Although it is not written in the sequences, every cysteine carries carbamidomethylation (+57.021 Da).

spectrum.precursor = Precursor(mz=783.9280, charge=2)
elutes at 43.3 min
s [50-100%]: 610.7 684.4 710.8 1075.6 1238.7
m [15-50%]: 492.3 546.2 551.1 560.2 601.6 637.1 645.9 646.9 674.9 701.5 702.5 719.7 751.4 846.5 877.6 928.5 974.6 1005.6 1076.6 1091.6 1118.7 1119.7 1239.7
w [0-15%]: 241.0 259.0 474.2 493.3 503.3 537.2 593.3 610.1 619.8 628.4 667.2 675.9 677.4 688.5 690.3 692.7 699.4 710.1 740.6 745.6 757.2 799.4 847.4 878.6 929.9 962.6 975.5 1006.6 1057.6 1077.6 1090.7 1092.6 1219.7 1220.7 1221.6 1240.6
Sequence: SLKYTQRKLTAEE - 99%
PTMs: none | Molecular formula: C68H115N19O23 | Calculated monoisotopic mass: 1565.8413 Da | Precursor mass error: +0.1 ppm | Explained intensity: 41% | Bond coverage: 10 of 12 | From protein: Large ribosomal subunit protein uL18B (rpl502, O74306) | Location: 267-279
Peak identities:
m/z 1238.7: y10
m/z 1075.6: y9
m/z 645.9: b11++
m/z 1239.7: y10 M+1
m/z 1118.7: b9
m/z 1076.6: y9 M+1
m/z 1005.6: b8
m/z 492.3: b4
m/z 1119.7: b9 M+1
m/z 846.5: y7
m/z 877.6: b7
m/z 974.6: y8
m/z 1220.7: y10-H2O
m/z 1006.6: b8 M+1
m/z 1057.6: y9-H2O
m/z 619.8: y10++
m/z 690.3: y6
m/z 474.2: b4-H2O
m/z 593.3: b5
m/z 1090.7: a9
m/z 975.5: y8 M+1
m/z 503.3: b8++
m/z 740.6: y12++
m/z 1219.7: b10
m/z 878.6: b7 M+1
m/z 847.4: y7 M+1
m/z 493.3: b4 M+1

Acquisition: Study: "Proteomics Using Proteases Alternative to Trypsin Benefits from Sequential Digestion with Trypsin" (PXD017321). The sample was taken from Schizosaccharomyces pombe OY26. Sample details: strain: oy26; material: whole cell lysate; extract: in-gel digest with GluC. Proteins were subjected to digestion with Glu-C. Instrument: LTQ Orbitrap Elite, CID. Expect fragment mass errors of up to 0.5 m/z.